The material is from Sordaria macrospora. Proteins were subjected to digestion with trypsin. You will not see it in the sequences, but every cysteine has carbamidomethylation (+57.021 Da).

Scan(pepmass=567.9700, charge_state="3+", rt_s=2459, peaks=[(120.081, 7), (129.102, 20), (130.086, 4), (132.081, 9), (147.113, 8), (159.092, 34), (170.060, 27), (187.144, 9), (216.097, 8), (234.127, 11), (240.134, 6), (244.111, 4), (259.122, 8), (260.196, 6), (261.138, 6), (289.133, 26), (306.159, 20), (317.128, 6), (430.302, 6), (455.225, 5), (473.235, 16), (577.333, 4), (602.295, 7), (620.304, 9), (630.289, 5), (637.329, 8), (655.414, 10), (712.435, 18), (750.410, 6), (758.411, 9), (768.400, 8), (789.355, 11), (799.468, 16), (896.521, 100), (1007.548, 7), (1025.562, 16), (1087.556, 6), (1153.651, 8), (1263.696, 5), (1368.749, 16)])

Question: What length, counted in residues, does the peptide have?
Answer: 15 residues.

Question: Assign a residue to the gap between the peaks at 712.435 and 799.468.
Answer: The spacing of 87.033 matches serine (S), whose residue mass is 87.032.

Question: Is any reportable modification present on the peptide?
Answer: Nope.

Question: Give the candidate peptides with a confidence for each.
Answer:
- WFSQKEPSGPQGIIK	99%

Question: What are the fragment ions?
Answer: 147.113 = y1 | 260.196 = y2 | 187.144 = y3^2+ | 430.302 = y4 | 655.414 = y6 | 712.435 = y7 | 799.468 = y8 | 896.521 = y9 | 1025.562 = y10 | 1153.651 = y11 | 577.333 = y11^2+ | 1368.749 = y13 | 758.411 = y14^2+ | 129.102 = y1-H2O | 130.086 = y1-NH3 | 1007.548 = y10-H2O | 1263.696 = y12-H2O | 789.355 = b6-NH3 | 306.159 = a2 | 216.097 = int. SQ | 473.235 = int. SQKE | 120.081 = immonium F | 159.092 = immonium W